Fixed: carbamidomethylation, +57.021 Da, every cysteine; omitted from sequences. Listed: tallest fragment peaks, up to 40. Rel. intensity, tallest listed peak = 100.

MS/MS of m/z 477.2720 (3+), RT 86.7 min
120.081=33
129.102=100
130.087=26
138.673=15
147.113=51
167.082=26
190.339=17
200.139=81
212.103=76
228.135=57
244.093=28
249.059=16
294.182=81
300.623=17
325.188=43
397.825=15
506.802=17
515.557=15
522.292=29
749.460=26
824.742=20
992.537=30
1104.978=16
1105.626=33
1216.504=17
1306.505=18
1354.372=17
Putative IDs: {"PNIINEVKLDFK": "99%"}
Modifications: none
Molecular formula: C66H108N16O19
Theoretical neutral mass: 1428.7977 Da
Intensity explained: 75%
Bonds covered: 7 of 11
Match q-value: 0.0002
Protein match: GMP reductase (LOC113494314, A0A7E5VJD3)
Residues: 2-13
Taxon: Trichoplusia ni
Neutral mass: 1428.794 Da
Order not shown by the fragments: P1-N2, N5-E6, V7-K8, L9-D10
Annotated peaks: 120.08 F immonium; 129.10 y1-H2O; 130.09 y1-NH3; 147.11 y1; 200.14 internal NI-CO; 212.10 b2; 228.14 internal NI; 244.09 internal NE; 294.18 y2; 325.19 b3; 522.29 y4; 749.46 y6; 992.54 y8; 1105.63 y9

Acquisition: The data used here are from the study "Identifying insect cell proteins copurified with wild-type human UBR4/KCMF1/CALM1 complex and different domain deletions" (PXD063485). The sample was prepared from Trichoplusia ni. Recorded for this sample: strain: High Five cells; material: purified recombinant human UBR4/KCMF1/CALM1 complex with copurified insect proteins; extract: HisTrap affinity and size-exclusion purification. Proteins were cut into peptides with Asp-N. The mass spectrometer used was Orbitrap Exploris 480, with HCD as the fragmentation method.